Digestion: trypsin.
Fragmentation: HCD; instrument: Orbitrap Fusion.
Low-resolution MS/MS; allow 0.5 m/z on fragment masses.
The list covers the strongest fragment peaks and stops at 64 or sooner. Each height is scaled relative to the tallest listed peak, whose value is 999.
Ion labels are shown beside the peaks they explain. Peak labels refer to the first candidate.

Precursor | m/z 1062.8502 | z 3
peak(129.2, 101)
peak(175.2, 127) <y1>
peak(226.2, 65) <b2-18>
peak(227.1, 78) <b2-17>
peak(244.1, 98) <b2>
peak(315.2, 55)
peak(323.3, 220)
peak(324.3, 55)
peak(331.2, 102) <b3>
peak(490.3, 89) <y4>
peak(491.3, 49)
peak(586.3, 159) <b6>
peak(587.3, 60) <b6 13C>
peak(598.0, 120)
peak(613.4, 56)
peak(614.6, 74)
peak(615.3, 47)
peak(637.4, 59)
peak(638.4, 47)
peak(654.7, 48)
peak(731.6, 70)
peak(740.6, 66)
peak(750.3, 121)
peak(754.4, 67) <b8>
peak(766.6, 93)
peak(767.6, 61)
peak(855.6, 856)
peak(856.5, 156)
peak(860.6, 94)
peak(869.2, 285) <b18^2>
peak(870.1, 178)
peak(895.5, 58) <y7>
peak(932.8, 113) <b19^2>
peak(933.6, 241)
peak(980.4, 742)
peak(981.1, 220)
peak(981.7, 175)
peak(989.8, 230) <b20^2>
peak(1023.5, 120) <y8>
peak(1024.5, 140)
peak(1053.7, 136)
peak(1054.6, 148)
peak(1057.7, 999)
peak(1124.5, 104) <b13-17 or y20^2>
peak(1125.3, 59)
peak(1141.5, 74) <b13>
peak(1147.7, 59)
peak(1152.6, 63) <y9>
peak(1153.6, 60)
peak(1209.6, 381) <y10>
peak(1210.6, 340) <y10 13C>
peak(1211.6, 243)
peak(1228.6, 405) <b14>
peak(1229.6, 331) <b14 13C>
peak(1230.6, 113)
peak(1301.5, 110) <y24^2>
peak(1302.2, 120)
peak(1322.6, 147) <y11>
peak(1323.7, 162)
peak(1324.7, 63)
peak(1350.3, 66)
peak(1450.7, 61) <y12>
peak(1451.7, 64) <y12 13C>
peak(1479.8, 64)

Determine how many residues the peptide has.
The peptide has 30 residues.

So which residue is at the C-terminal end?
Arginine (R)

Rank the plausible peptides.
1) SRSPGTPAGEGSGSPPKWQIGEQEFEALMR - 98%

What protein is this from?
Alpha-adducin (Add1, Q9QYC0), residues 353 to 382.

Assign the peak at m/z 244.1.
That peak, m/z 244.1, is b2: the first 2 residues (SR), charge 1+.